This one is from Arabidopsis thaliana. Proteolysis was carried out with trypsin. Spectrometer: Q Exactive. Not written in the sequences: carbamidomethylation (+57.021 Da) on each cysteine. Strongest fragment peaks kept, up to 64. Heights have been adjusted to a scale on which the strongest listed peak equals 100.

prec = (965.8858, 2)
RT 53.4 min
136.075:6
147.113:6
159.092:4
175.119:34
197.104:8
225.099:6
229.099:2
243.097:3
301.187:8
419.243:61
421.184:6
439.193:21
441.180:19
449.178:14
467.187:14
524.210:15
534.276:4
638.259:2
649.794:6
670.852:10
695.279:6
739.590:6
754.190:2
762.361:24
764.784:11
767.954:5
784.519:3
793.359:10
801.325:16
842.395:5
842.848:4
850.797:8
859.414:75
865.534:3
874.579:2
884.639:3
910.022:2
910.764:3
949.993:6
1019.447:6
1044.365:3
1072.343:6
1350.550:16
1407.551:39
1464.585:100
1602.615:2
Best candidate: (+42.01)-AESHGGGGGCCPPMDLMR
Posterior probability: 0.99
Other candidates: -
PTMs: acetylation on the N-terminus; Chemical formula: C75H119N25O27S4; Calculated mass: 1929.7590 Da; Mass error: -1.0 ppm; Bonds covered: 13 of 17; Order not fixed by the main ion series: A1-E2, G9-C10, P13-M14, L16-M17
Peak identities:
- 1464.585: y14+
- 859.414: y7+
- 419.243: y3+
- 1407.551: y13+
- 175.119: y1+
- 762.361: y6+
- 439.193: a4+
- 441.180: PPMD internal
- 801.325: y15++
- 1350.550: y12+
- 524.210: b5+
- 467.187: b4+
- 449.178: b4-H2O+
- 197.104: SH-CO internal
- 1019.447: y8+
- 695.279: b8+
- 225.099: SH internal
- 842.395: y7-NH3+
- 534.276: y4+
- 243.097: b2+
- 229.099: PM internal
- 638.259: b7+